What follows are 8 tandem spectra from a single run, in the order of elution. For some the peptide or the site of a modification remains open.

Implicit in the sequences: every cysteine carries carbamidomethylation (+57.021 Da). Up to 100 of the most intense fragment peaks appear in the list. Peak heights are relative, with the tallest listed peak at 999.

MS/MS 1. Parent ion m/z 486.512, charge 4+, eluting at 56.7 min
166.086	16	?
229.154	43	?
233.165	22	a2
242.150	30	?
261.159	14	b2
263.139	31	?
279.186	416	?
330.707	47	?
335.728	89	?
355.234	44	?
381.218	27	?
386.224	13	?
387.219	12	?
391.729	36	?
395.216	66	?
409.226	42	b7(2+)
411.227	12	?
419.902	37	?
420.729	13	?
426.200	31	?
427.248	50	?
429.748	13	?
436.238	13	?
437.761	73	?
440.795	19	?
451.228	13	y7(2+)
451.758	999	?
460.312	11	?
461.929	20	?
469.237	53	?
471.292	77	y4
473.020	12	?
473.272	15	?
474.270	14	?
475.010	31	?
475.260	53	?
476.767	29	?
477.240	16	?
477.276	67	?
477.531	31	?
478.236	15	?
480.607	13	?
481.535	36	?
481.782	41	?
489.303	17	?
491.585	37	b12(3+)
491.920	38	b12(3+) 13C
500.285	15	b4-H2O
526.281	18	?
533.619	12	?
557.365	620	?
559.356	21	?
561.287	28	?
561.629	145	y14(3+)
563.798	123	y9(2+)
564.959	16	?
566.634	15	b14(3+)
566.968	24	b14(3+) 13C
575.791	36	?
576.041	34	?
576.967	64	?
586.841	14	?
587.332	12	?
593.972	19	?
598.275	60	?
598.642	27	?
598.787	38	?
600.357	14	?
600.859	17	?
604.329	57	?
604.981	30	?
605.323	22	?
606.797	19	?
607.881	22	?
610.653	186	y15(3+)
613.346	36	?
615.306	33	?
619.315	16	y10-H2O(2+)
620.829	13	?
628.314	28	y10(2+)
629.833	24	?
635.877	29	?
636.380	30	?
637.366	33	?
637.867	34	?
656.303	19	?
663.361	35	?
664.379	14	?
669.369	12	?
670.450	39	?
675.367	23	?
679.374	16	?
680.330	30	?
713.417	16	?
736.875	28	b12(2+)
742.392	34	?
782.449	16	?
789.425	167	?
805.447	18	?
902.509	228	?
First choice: LFKEGIEPKWEDPKNL (90%)
Backbone bonds with an ion: 7 of 15
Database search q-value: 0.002
Stretches of unproven order: K3-I6, P8-K9, W10-D12, P13-K14, N15-L16

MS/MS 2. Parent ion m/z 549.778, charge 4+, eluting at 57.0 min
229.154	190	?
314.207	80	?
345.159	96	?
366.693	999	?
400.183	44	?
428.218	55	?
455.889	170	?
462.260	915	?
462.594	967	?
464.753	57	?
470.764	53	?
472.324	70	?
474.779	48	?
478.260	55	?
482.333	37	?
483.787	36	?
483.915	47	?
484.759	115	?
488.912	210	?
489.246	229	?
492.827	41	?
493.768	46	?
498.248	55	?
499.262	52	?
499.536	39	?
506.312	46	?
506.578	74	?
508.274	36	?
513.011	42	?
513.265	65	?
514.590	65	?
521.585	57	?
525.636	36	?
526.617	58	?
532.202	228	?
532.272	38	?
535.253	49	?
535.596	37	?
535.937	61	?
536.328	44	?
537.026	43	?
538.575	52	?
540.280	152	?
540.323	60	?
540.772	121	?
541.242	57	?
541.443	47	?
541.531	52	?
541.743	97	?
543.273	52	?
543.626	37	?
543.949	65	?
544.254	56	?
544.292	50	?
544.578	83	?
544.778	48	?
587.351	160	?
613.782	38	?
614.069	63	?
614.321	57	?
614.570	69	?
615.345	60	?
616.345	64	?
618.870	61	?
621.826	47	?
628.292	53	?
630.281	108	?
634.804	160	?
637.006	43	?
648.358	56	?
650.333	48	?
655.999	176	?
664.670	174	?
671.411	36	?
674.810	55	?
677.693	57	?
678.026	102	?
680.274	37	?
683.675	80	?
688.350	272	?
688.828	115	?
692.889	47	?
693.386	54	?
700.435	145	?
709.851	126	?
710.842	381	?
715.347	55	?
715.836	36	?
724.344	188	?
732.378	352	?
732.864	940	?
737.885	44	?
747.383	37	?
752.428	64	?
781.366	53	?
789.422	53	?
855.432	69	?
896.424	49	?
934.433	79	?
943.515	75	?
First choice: no reliable match

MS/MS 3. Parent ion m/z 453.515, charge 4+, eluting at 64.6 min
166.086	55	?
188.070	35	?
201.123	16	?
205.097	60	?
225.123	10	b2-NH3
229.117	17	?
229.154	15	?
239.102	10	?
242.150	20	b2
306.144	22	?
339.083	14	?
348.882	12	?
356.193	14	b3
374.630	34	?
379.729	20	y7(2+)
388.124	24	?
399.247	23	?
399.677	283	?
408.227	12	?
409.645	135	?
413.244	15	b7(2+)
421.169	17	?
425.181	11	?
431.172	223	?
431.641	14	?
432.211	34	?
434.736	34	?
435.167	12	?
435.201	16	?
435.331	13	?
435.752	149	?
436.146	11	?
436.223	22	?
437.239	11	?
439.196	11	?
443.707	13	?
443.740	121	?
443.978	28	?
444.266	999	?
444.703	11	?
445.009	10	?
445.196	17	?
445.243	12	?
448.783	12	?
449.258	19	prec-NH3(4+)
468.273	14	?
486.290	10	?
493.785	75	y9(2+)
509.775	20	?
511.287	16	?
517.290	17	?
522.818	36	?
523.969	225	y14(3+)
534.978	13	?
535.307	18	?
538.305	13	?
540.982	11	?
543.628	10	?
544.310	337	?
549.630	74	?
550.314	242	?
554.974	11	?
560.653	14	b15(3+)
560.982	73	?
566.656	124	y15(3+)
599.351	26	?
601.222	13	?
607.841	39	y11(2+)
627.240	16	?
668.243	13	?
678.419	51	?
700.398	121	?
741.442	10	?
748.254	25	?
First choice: LQNLKDLVEAERAAKL (90%)
Backbone bonds with an ion: 7 of 15
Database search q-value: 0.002
Stretches of unproven order: L4-K5, D6-L7, V8-E9, A10-K15

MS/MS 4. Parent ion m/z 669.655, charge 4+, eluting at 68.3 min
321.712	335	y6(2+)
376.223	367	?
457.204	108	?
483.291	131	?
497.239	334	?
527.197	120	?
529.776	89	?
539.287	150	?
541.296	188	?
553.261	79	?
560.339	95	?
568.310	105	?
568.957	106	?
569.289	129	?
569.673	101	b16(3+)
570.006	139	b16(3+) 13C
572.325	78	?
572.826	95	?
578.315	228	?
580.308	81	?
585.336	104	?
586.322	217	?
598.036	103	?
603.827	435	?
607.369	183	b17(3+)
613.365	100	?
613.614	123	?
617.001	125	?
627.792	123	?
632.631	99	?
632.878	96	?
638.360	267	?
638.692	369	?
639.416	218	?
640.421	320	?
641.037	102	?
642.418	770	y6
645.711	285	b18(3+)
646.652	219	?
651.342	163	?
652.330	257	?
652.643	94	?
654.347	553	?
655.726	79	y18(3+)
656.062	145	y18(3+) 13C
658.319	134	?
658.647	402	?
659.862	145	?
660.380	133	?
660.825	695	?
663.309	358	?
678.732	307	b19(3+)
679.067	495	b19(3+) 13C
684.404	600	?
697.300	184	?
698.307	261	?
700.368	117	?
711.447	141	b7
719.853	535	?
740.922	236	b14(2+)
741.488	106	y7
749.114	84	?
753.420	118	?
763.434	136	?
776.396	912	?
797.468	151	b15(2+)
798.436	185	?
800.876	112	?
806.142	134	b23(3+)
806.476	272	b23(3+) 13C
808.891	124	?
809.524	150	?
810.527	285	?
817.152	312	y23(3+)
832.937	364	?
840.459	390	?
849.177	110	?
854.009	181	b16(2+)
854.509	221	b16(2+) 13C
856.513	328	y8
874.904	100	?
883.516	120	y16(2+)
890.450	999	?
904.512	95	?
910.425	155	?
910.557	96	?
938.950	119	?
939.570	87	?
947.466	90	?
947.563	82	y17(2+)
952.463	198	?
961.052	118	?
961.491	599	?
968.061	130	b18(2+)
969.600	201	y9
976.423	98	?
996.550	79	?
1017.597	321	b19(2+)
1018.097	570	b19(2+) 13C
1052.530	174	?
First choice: LIAVKGEAKPTDKEIIIDVPLATKL (90%)
Backbone bonds with an ion: 11 of 24
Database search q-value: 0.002
Stretches of unproven order: A3-E7, P10-E14, P20-T23, K24-L25

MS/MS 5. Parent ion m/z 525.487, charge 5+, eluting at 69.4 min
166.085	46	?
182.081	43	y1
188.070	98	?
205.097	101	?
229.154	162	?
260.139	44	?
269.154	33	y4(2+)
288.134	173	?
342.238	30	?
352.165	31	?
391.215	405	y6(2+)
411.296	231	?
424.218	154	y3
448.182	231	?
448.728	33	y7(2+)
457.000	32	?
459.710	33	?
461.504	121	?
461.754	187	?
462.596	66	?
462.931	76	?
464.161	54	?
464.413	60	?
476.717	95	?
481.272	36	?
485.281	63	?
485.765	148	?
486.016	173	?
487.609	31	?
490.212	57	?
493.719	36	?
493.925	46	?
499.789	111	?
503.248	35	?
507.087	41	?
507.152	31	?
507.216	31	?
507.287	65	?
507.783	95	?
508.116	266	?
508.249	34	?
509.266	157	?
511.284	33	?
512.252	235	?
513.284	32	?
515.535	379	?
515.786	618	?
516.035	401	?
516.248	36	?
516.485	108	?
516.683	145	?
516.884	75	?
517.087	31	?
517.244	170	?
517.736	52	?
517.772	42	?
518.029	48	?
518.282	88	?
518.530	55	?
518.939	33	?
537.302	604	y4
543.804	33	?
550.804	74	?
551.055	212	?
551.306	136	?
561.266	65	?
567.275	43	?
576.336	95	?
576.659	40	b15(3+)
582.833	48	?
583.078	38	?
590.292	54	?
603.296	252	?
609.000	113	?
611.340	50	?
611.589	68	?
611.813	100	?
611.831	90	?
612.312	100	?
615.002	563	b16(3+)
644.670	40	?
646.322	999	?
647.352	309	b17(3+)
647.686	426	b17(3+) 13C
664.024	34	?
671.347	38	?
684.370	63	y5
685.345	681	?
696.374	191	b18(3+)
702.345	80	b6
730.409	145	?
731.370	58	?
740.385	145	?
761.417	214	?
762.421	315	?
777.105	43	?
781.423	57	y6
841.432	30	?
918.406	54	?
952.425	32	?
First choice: RTLSEDVKNKLKESVDPFIKNY (90%)
Backbone bonds with an ion: 7 of 21
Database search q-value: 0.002
Stretches of unproven order: R1-D6, V7-V15, K20-N21

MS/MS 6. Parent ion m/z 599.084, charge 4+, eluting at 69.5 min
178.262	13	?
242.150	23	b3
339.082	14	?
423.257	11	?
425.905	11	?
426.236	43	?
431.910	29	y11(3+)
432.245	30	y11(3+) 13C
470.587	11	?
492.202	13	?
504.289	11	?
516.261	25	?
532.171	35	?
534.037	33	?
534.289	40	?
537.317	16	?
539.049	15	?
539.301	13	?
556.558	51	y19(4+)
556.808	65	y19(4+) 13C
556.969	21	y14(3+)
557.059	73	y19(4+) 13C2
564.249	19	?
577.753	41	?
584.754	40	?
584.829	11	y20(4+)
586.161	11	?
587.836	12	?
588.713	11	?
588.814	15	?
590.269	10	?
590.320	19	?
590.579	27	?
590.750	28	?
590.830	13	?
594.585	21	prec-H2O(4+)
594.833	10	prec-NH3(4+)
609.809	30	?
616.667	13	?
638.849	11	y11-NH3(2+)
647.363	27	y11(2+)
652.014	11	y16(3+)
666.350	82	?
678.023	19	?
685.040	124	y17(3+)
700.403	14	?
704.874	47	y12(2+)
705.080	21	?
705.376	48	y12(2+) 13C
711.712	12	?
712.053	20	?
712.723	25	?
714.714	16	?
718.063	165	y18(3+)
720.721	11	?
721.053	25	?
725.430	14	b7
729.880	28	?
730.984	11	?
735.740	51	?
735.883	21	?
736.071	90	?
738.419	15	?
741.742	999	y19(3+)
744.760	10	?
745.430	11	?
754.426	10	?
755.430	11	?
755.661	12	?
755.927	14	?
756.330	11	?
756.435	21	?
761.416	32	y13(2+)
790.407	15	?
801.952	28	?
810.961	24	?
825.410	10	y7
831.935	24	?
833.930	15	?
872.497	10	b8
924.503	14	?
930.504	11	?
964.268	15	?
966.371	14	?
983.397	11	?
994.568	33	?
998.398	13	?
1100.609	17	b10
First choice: GIAVVREFIDQKVLGTKKDNY (90%)
Backbone bonds with an ion: 10 of 20
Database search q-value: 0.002
Stretches of unproven order: R6-E7, Q11-L14, G15-Y21

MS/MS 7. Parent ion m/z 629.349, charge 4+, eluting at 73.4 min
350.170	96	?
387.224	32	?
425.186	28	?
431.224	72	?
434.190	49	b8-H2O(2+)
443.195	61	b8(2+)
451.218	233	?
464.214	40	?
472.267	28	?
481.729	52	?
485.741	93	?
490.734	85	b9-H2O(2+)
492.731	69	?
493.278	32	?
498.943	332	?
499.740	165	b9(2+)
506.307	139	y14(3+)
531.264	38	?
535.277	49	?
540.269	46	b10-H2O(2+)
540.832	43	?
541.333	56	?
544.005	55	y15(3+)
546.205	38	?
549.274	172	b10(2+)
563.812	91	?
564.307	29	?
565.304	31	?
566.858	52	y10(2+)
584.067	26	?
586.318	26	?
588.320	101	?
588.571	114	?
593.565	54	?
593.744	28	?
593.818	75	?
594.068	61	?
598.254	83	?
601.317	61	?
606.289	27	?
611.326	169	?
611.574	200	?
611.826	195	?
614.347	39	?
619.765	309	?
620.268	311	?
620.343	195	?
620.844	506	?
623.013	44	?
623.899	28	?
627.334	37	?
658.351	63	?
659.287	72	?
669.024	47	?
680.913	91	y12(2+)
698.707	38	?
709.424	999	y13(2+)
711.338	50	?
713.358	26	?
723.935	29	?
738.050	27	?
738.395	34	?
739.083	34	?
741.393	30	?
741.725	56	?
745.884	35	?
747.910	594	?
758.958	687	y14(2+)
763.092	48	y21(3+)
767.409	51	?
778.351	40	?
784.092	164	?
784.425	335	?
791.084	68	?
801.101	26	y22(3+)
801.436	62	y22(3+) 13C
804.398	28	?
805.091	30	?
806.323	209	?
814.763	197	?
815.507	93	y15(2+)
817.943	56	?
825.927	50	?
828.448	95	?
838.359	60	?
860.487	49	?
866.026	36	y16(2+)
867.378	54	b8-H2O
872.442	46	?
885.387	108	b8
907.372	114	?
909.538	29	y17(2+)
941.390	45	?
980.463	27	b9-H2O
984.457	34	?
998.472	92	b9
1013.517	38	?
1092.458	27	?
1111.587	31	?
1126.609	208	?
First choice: INCHATSTLVGDIAEVKAIKKVF (90%)
Backbone bonds with an ion: 9 of 22
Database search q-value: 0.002
Stretches of unproven order: C3-T6, D12-I13, A14-F23

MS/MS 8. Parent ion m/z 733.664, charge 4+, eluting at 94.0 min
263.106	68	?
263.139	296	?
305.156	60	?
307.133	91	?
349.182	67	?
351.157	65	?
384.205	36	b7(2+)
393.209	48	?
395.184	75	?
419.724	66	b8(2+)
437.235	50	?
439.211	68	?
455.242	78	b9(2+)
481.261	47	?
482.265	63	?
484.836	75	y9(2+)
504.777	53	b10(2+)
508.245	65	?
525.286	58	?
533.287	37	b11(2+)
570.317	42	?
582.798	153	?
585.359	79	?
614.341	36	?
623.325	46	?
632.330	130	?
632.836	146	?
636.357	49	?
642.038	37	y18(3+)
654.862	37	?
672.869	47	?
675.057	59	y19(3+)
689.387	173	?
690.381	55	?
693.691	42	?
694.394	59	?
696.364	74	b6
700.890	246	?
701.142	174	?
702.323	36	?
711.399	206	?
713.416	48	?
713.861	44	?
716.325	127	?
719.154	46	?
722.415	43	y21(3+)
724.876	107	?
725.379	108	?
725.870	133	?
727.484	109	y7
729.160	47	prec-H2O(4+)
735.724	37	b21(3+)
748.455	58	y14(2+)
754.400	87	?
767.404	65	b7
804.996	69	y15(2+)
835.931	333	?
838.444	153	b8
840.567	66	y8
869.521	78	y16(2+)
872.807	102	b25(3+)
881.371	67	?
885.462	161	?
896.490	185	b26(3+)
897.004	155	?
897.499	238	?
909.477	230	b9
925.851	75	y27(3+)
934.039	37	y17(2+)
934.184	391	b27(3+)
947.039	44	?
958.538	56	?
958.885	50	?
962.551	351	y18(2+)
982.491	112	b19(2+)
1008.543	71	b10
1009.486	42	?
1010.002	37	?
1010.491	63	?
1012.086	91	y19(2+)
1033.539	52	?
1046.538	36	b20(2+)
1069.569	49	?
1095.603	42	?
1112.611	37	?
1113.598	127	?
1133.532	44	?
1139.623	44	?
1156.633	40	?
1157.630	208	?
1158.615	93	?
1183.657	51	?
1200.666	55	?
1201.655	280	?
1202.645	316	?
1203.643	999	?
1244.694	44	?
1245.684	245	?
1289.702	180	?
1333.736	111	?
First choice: RPVVEDAAAVGEELGRAQDKLGRVVALL (99%)
Backbone bonds with an ion: 16 of 27
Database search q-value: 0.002
Stretches of unproven order: P2-D6, G15-D19, G22-V25

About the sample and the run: Source species: Chlamydomonas reinhardtii. Co-fractionation and crosslinking mass spectrometry to discover conserved protein complexes in Chlamydomonas reinhardtii. A native cell extract was separated by size exclusion chromatography. Each fraction was crosslinked with DSSO and digested with trypsin or chymotrypsin, and each digest was run twice. Recorded for this sample: run type: fraction series; strain: UTEX 90; material: whole-cell native extract; treatment: DSSO crosslinking (0.5 mM, 1 hour); extract: size exclusion chromatography fraction of native extract; fraction: SEC fraction 16. Cleaved with chymotrypsin. Precursors were fragmented using CID; instrument: Orbitrap Fusion Lumos.